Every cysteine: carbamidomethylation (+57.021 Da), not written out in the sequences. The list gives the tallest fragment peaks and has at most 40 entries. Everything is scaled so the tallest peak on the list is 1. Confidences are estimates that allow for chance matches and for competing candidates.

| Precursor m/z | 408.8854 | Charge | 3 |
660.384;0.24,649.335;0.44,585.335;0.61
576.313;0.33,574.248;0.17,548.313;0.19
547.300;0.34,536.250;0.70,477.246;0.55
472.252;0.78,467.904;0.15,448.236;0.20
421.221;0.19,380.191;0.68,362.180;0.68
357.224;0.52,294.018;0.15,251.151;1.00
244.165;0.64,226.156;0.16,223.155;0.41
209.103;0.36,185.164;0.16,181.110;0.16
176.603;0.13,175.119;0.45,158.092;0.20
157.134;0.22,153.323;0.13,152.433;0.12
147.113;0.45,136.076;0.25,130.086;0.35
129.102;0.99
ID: HLEPVIDM[+15.9949]VR (very high)
Chemical formula: C53H89N15O16S; Monoisotopic mass: 1223.6332 Da; Precursor error: +0.9 ppm; Bond coverage: 7 of 9; Source protein: Biotin synthase (bioB, Q1LS73); Protein positions: 137-146; Protein's organism: Cupriavidus metallidurans; Residues whose order the peaks leave open: H1-L2, M8-V9
Peaks accounted for: y1-NH3 (158.092); y1 (175.119); a2 (223.155); b2 (251.151); y3-CH4SO (357.224); b3-H2O (362.180); b3 (380.191); y3 (421.221); y4-CH4SO (472.252); b4 (477.246); y4 (536.250); b5 (576.313); y5-CH4SO (585.335); y5 (649.335)

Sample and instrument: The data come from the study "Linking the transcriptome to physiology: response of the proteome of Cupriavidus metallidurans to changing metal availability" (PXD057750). Source organism: Cupriavidus metallidurans CH34. Proteolysis: trypsin. Spectra were acquired by HCD fragmentation; the instrument was Orbitrap Exploris 480.